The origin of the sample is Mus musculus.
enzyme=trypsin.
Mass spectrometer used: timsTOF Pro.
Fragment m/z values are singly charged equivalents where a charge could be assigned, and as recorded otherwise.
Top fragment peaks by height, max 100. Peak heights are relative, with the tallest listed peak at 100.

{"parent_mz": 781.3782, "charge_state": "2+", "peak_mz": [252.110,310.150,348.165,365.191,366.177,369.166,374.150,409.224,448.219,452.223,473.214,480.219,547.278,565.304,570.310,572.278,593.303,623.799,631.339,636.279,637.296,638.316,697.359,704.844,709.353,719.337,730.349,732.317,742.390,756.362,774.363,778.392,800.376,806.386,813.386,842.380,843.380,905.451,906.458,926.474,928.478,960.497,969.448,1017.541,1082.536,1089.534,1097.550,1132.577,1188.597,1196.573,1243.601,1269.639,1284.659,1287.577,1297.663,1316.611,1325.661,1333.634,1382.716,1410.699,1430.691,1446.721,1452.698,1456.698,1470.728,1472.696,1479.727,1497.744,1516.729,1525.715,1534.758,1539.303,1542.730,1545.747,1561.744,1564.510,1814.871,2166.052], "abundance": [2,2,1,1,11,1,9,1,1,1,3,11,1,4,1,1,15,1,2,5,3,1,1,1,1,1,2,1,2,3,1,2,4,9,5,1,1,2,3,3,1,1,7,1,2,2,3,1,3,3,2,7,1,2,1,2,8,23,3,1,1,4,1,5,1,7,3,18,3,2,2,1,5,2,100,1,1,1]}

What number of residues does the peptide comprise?
The peptide is 13 residues long.

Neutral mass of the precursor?
Multiplying (m/z − 1.00728) by 2 gives a neutral mass of 1560.742 Da.

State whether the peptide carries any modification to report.
Yes, list oxidation on M12.

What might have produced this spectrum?
DIHNIYGLYVHM(+15.99)A
Probability correct: 99%

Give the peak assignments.
  310.150 y(3)-CH4SO
  348.165 b(3)-H2O
  365.191 int. IHN
  366.177 b(3)
  374.150 y(3)
  448.219 int. NIYG
  452.223 a(4)
  473.214 y(4)
  480.219 b(4)
  565.304 a(5)
  572.278 y(5)-CH4SO
  593.303 b(5)
  636.279 y(5)
  742.390 y(7)-CH4SO
  756.362 b(6)
  806.386 y(7)
  813.386 b(7)
  905.451 y(8)-CH4SO
  926.474 b(8)
  969.448 y(8)
  1082.536 y(9)
  1089.534 b(9)
  1132.577 y(10)-CH4SO
  1188.597 b(10)
  1196.573 y(10)
  1269.639 y(11)-CH4SO
  1297.663 a(11)
  1316.611 y(11)-NH3
  1325.661 b(11)
  1333.634 y(11)
  1382.716 y(12)-CH4SO
  1446.721 y(12)
  1472.696 b(12)
  1561.744 parent